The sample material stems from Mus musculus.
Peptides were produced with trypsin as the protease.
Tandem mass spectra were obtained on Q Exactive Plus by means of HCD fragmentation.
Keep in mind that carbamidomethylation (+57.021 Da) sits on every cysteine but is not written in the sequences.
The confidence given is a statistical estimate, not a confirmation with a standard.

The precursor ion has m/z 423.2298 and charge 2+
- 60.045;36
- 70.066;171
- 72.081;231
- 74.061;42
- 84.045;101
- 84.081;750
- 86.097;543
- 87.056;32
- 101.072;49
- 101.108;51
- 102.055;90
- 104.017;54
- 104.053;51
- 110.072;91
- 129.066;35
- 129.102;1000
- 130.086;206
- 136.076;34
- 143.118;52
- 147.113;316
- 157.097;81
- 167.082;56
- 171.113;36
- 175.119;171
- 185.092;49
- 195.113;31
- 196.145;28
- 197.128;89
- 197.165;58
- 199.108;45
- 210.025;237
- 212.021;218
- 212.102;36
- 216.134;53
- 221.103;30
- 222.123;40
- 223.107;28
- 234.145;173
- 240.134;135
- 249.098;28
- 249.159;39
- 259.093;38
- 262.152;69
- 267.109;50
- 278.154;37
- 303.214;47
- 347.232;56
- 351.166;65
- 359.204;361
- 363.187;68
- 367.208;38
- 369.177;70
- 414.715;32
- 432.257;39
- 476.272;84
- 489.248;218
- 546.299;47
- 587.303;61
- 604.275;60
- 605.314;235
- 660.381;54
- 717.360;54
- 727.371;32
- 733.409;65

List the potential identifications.
KIDPNMK
Est. probability: 99%

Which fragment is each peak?
Imm-P: 70.07
Imm-K-NH3: 84.08
Imm-L/I: 86.10
Imm-N: 87.06
a1: 101.11
Imm-M: 104.05
y1-H2O: 129.10
y1-NH3: 130.09
y1: 147.11
y2: 278.15
precursor-NH3(2+): 414.72
y4: 489.25
y5: 604.28
y6: 717.36

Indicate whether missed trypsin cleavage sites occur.
1 missed: after K1.